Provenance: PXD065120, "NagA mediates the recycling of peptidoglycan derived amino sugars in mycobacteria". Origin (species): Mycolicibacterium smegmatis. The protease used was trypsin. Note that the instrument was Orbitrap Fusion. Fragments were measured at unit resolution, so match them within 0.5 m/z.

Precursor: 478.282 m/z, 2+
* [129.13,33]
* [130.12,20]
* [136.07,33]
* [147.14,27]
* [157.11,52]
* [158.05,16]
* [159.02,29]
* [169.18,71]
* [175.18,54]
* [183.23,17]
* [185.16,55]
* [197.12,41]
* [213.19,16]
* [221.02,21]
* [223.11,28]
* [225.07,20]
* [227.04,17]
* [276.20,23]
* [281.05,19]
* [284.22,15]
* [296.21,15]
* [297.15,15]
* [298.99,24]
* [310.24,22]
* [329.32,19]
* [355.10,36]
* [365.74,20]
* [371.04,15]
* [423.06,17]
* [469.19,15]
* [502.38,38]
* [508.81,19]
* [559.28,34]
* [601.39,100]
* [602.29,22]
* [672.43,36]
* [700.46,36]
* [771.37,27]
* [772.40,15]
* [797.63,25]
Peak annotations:
mz,ion
175.18,y1 +R
502.38,y4 +LVD
601.39,y5 +V
700.46,y6 +V
797.63,y7 +P
159.02,b2 +GT
355.10,b4 +PV
157.11,y1-H2O
469.19,p-H2O 2+
602.29,y5 iso1
Peptide candidates:
1. GTPVVLVDR | 95%
Bonds covered: 5 of 8; Protein match: Rhamnose catabolism operon transcriptional regulator (MSMEG_0592, A0QQ15); Species: Mycolicibacterium smegmatis; Observed mass: 954.549 Da